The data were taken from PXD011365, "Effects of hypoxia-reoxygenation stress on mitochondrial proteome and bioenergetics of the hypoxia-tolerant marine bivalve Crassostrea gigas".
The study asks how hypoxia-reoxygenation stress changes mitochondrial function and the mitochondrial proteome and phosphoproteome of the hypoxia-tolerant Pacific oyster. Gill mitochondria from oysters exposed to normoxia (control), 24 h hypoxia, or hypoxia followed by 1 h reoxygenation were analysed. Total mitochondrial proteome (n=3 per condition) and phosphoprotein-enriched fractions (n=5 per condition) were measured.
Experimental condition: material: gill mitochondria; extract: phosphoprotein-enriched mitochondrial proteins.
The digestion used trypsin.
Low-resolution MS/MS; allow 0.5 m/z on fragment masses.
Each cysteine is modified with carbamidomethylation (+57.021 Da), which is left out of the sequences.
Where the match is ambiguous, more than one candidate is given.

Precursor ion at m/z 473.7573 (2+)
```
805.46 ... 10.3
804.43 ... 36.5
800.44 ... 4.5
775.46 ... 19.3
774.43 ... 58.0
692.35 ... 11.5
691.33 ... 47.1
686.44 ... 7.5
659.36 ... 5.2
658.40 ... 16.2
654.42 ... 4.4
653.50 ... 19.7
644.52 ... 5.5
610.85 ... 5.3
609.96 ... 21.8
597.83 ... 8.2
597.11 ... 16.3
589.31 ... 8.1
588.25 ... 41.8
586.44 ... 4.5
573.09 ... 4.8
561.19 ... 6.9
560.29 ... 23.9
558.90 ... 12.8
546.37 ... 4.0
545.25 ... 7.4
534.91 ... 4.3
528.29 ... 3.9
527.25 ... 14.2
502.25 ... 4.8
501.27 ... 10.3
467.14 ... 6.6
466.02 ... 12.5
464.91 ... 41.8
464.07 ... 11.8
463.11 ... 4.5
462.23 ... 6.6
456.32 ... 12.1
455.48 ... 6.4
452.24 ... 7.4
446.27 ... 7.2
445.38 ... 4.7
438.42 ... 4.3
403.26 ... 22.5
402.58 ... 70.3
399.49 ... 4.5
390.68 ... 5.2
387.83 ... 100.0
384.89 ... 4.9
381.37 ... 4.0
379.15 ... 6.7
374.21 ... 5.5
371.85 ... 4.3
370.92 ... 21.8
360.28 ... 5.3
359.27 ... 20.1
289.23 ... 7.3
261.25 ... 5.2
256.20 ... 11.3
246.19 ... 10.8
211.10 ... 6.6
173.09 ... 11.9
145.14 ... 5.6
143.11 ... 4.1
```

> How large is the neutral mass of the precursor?
945.500 Da; that is (m/z − 1.00728) times 2.

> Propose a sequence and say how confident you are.
- TAWSVLNR [very high]

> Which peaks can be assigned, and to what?
145.14 = a2, 173.09 = b2, 289.23 = y2, 359.27 = b3, 360.28 = b3+i, 387.83 = y6^2, 402.58 = y3, 446.27 = b4, 464.91 = precursor-H2O^2, 501.27 = y4, 527.25 = b5-H2O, 528.29 = b5-H2O+i, 545.25 = b5, 588.25 = y5, 589.31 = y5+i, 658.40 = b6, 659.36 = b6+i, 774.43 = y6, 775.46 = y6+i